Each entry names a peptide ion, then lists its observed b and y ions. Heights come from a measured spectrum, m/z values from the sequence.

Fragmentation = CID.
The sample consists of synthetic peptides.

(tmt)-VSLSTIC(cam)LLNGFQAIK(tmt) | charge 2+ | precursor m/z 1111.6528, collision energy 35
329.24[8] <b1>
376.28[53] <y1>
416.27[20] <b2>
489.36[30] <y2>
529.35[27] <b3>
560.40[38] <y3>
616.39[30] <b4>
616.88[4] <y9++>
688.46[22] <y4>
717.43[55] <b5>
830.52[62] <b6>
835.52[17] <y5>
847.48[3] <y13++>
892.55[74] <y6>
990.55[86] <b7>
1006.59[100] <y7>
1119.67[26] <y8>
1216.72[72] <b9>
1232.76[34] <y9>
1330.76[45] <b10>
1387.78[16] <b11>
1392.79[97] <y10>
1505.87[27] <y11>
1534.85[20] <b12>
1606.92[20] <y12>
1662.91[19] <b13>
1693.95[26] <y13>
1733.95[21] <b14>
1807.03[7] <y14>
1847.03[30] <b15>
1894.07[22] <y15>

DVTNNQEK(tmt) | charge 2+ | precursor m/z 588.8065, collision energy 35
215.10[2] <b2>
316.15[8] <b3>
374.21[5] <y4++>
376.28[62] <y1>
430.19[8] <b4>
431.24[22] <y5++>
481.76[100] <y6++>
505.32[50] <y2>
531.29[8] <y7++>
544.24[22] <b5>
633.38[27] <y3>
672.29[22] <b6>
747.42[22] <y4>
801.34[18] <b7>
861.46[12] <y5>
962.51[5] <y6>

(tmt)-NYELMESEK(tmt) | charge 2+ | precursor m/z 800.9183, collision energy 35
344.21[34] <b1>
376.28[51] <y1>
505.32[16] <y2>
507.28[27] <b2>
592.35[98] <y3>
636.32[100] <b3>
721.39[58] <y4>
749.40[66] <b4>
852.43[74] <y5>
880.44[42] <b5>
965.52[83] <y6>
1009.49[73] <b6>
1094.56[36] <y7>
1096.52[18] <b7>
1225.56[32] <b8>
1257.62[39] <y8>

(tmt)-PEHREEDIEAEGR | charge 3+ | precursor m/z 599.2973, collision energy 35
175.12[1] <y1>
232.14[23] <y2>
327.22[1] <b1>
361.18[2] <y3>
375.22[4] <b4++>
432.22[15] <y4>
439.74[5] <b5++>
456.27[38] <b2>
504.26[13] <b6++>
524.23[2] <y9++>
561.26[10] <y5>
561.77[100] <b7++>
618.31[7] <b8++>
670.81[82] <y11++>
674.35[41] <y6>
682.84[30] <b9++>
718.35[15] <b10++>
749.43[1] <b4>
782.88[100] <b11++>
789.37[7] <y7>
811.39[17] <b12++>
918.42[2] <y8>
1047.46[4] <y9>

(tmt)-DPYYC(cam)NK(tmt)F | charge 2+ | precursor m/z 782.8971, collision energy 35
345.20[54] <b1>
442.25[3] <b2>
523.34[7] <y2>
605.31[7] <b3>
610.80[7] <y7++>
637.39[11] <y3>
700.36[38] <b7++>
768.38[12] <b4>
797.42[18] <y4>
928.41[3] <b5>
960.48[17] <y5>
1042.45[6] <b6>
1123.54[4] <y6>
1220.60[100] <y7>

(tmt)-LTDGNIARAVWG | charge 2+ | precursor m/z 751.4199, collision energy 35
262.12[2] <y2>
343.25[11] <b1>
443.75[2] <y8++>
444.30[5] <b2>
535.81[14] <b8++>
559.33[79] <b3>
571.33[18] <b9++>
580.30[3] <y11++>
588.33[4] <y5>
616.35[3] <b4>
620.86[47] <b10++>
659.36[11] <y6>
713.90[61] <b11++>
730.39[20] <b5>
772.45[5] <y7>
843.48[14] <b6>
886.49[2] <y8>
914.51[8] <b7>
943.51[100] <y9>
1058.54[9] <y10>
1141.65[2] <b9>
1159.59[24] <y11>
1240.72[4] <b10>

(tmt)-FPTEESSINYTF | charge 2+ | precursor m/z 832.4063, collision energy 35
267.13[14] <y2>
377.24[23] <b1>
430.20[9] <y3>
544.24[31] <y4>
575.34[11] <b3>
657.32[9] <y5>
704.38[17] <b4>
744.36[9] <y6>
920.46[20] <b6>
960.43[6] <y8>
1007.49[14] <b7>
1089.47[3] <y9>
1120.57[100] <b8>
1234.62[31] <b9>
1287.57[20] <y11>
1397.68[43] <b10>

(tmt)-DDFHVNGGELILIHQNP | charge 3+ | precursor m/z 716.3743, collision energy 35
230.11[19] <y2>
248.12[6] <y4++>
345.20[6] <b1>
358.17[10] <y3>
372.68[16] <b4++>
422.21[13] <b5++>
460.22[39] <b2>
474.29[3] <y8++>
479.24[19] <b6++>
495.23[23] <y4>
507.75[6] <b7++>
536.26[16] <b8++>
567.32[6] <y10++>
595.83[10] <y11++>
600.78[48] <b9++>
607.29[23] <b3>
608.32[32] <y5>
652.85[29] <y12++>
657.32[100] <b10++>
702.39[81] <y13++>
721.40[6] <y6>
744.35[13] <b4>
770.92[61] <y14++>
826.95[16] <b13++>
834.48[19] <y7>
843.42[10] <b5>
844.45[32] <y15++>
895.48[19] <b14++>
901.96[10] <y16++>
947.57[10] <y8>
957.46[6] <b6>
959.50[23] <b15++>
1016.53[45] <b16++>
1076.61[3] <y9>
1133.63[6] <y10>
1190.65[6] <y11>
1304.70[6] <y12>

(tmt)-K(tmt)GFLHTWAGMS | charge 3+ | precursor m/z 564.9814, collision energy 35
365.15[3] <y4>
452.80[38] <b4++>
521.33[26] <b5++>
551.23[26] <y5>
553.76[12] <y10++>
571.86[12] <b6++>
664.90[21] <b7++>
700.42[41] <b8++>
728.93[100] <b9++>
794.45[6] <b10++>

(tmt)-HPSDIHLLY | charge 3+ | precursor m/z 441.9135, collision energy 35
182.08[12] <y1>
184.12[1] <b1++>
276.16[4] <b3++>
295.17[19] <y2>
329.70[8] <y5++>
333.67[8] <b4++>
367.23[38] <b1>
387.21[15] <y6++>
390.22[1] <b5++>
408.25[4] <y3>
430.73[4] <y7++>
458.75[73] <b6++>
464.28[1] <b2>
479.26[38] <y8++>
515.29[100] <b7++>
551.31[1] <b3>
571.83[27] <b8++>
658.39[2] <y5>
666.34[2] <b4>
773.42[1] <y6>
779.42[4] <b5>

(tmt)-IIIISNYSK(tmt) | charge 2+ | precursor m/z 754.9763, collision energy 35
343.25[56] <b1>
376.28[48] <y1>
456.34[76] <b2>
463.31[28] <y2>
569.42[92] <b3>
626.37[28] <y3>
682.51[64] <b4>
740.41[40] <y4>
769.54[20] <b5>
827.45[88] <y5>
883.58[12] <b6>
940.53[100] <y6>
1046.64[12] <b7>
1053.61[84] <y7>
1133.68[28] <b8>
1166.70[68] <y8>

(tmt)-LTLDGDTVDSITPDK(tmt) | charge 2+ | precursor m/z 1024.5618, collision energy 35
343.25[7] <b1>
376.28[56] <y1>
444.30[10] <b2>
491.30[3] <y2>
557.39[10] <b3>
588.36[65] <y3>
672.41[100] <b4>
688.86[3] <y11++>
689.40[36] <y4>
729.43[5] <b5>
746.37[1] <y12++>
802.49[6] <y5>
844.46[70] <b6>
889.52[94] <y6>
945.51[14] <b7>
1004.55[21] <y7>
1044.58[10] <b8>
1103.61[7] <y8>
1159.60[88] <b9>
1204.66[42] <y9>
1246.64[12] <b10>
1319.69[3] <y10>
1359.72[17] <b11>
1376.71[57] <y11>
1460.77[22] <b12>
1491.74[9] <y12>
1604.82[3] <y13>
1672.85[27] <b14>
1705.87[6] <y14>

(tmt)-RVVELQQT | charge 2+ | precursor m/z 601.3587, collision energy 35
248.12[6] <y2>
357.23[13] <b4++>
376.18[2] <y3>
386.27[4] <b1>
413.77[9] <b5++>
477.80[56] <b6++>
485.34[6] <b2>
489.27[2] <y4>
541.83[100] <b7++>
584.41[23] <b3>
713.45[21] <b4>
826.53[16] <b5>
954.59[39] <b6>
1082.65[2] <b7>

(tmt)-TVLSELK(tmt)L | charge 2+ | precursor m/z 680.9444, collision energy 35
331.22[20] <b1>
430.29[30] <b2>
489.36[23] <y2>
515.84[1] <y7++>
543.37[35] <b3>
602.44[40] <y3>
615.40[100] <b7++>
630.40[18] <b4>
731.49[13] <y4>
759.45[31] <b5>
818.52[53] <y5>
872.53[14] <b6>
931.60[44] <y6>
1030.67[40] <y7>